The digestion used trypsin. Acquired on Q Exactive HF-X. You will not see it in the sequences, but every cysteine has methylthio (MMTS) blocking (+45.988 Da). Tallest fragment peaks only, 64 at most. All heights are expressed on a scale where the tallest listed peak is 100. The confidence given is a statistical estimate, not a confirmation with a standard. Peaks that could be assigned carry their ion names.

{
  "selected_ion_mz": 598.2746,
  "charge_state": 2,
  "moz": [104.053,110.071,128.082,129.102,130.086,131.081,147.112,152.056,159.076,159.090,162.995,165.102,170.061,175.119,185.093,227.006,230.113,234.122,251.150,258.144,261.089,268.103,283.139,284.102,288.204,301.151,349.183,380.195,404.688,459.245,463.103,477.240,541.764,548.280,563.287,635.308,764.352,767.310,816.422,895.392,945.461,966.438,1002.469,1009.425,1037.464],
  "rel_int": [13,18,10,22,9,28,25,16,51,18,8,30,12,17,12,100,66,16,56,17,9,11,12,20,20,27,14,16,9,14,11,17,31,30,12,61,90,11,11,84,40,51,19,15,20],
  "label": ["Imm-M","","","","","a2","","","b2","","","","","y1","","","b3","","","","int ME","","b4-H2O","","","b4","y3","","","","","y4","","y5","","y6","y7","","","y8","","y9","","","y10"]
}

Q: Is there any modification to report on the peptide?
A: No modification to report.

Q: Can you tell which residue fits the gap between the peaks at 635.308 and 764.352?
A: The separation is 129.044, consistent with glutamate (E) at residue mass 129.043.

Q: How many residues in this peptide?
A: Residue count: 12.

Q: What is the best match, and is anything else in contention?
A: SAAAMESAQSSR, secure